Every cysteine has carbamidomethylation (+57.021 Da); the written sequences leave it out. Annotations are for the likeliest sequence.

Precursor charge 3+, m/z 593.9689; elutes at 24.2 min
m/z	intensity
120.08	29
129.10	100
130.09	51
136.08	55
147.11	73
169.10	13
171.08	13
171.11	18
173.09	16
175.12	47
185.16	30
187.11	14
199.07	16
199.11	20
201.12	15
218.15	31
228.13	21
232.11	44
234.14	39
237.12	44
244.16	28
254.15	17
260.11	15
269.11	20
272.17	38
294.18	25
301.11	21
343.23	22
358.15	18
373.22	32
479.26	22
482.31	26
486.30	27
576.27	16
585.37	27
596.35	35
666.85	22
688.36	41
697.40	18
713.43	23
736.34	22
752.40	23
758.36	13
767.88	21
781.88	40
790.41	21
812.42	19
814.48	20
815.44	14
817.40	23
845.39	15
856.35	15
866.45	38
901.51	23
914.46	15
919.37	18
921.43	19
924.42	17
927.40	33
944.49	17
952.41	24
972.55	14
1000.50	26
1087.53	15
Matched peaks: {"129.10": "y1-H2O", "130.09": "y1-NH3", "147.11": "y1", "185.16": "a2", "343.23": "y3", "688.36": "y7", "752.40": "b7", "817.40": "y8", "866.45": "b8", "914.46": "y9"}
Likeliest peptide: VLGRPNDNPESGSNPVK
Certainty: 90%
Other contenders: none close
Mods: none
Chemical formula: C74H122N24O27
Calculated monoisotopic mass: 1778.8911 Da
Mass error: -3.5 ppm
Bonds covered: 6 of 16
Protein: Predicted gene, 60204 (Gm60204, A0ABJ3HP68)
Protein positions: 1008-1024
Species: Mus musculus
Measured neutral mass: 1778.885 Da

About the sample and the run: Species sampled: Mus musculus. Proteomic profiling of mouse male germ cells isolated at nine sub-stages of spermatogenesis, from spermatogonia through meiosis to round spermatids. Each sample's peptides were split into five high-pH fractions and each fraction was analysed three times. Recorded for this sample: material: male germ cells; time: round spermatids; fraction: fraction 1. Protease used: trypsin. Setup: Q Exactive HF, HCD.